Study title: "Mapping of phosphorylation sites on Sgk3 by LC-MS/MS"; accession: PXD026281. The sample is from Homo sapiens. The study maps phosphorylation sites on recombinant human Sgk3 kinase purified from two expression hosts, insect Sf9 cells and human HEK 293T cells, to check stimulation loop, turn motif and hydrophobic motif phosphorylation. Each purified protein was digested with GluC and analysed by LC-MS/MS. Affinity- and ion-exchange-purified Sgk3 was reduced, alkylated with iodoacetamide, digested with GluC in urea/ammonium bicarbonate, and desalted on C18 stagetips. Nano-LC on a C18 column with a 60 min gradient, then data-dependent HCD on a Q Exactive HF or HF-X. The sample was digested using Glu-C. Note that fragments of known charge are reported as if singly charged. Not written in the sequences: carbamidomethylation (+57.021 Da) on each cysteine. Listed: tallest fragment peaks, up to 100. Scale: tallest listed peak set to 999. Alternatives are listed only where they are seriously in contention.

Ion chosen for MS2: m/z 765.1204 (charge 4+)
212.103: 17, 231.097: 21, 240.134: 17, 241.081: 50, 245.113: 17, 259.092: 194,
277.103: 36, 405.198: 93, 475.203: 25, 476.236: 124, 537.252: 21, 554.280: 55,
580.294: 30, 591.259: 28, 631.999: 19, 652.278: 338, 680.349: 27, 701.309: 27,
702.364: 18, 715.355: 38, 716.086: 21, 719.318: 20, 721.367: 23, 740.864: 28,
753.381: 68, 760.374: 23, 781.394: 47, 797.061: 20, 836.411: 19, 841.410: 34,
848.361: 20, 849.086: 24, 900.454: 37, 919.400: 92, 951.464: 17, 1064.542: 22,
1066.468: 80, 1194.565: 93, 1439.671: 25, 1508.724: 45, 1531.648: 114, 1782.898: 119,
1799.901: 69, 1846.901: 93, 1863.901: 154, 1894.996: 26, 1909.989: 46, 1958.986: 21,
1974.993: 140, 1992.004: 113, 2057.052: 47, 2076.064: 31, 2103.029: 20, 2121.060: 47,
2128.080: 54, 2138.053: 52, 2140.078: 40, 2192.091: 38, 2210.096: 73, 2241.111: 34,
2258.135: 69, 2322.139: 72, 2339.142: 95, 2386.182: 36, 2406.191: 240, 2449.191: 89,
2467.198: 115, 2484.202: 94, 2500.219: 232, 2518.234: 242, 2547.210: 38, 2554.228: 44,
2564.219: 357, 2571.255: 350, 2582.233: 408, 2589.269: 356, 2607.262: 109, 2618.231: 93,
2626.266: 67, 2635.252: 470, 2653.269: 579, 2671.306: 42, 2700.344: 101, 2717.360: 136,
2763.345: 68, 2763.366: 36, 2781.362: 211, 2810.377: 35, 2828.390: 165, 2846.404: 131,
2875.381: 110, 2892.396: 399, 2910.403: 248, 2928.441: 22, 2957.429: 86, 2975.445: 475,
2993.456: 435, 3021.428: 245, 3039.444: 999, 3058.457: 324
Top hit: HNERDRRIYANM[Dioxidation]FKKFAEQDAKEE
Certainty: strong, 85%
Modified residues: dioxidation on M12; Molecular formula: C130H201N41O43S; Calculated mass: 3056.4523 Da; Precursor error: +0.1 ppm; Explained intensity: 42%; Bond coverage: 12 of 23; Protein match: Peptidyl-prolyl cis-trans isomerase FKBP5 (FKBP5, Q13451); Location: 401-424; Protein's organism: Homo sapiens; Measured neutral mass: 3056.452 Da; Order not fixed by the main ion series: H1-R4, R6-K14
Peaks accounted for: [(277.103, "y2 +EE"), (405.198, "y3 +K"), (476.236, "y4 +A"), (591.259, "y5 +D"), (719.318, "y6 +Q"), (848.361, "y7 +E"), (919.400, "y8 +A"), (1066.468, "y9 +F"), (1194.565, "y10 +K"), (2406.191, "y19"), (537.252, "b4"), (652.278, "b5 +D"), (1863.901, "b14"), (1992.004, "b15 +K"), (2210.096, "b17 +FA"), (2339.142, "b18 +E"), (2467.198, "b19 +Q"), (2582.233, "b20 +D"), (2653.269, "b21 +A"), (2781.362, "b22 +K"), (2910.403, "b23 +E"), (259.092, "y2-H2O"), (701.309, "y6-H2O"), (2121.060, "b16-H2O"), (2192.091, "b17-H2O"), (2449.191, "b19-H2O"), (2564.219, "b20-H2O"), (2635.252, "b21-H2O"), (2763.345, "b22-H2O"), (2892.396, "b23-H2O"), (2554.228, "a20")]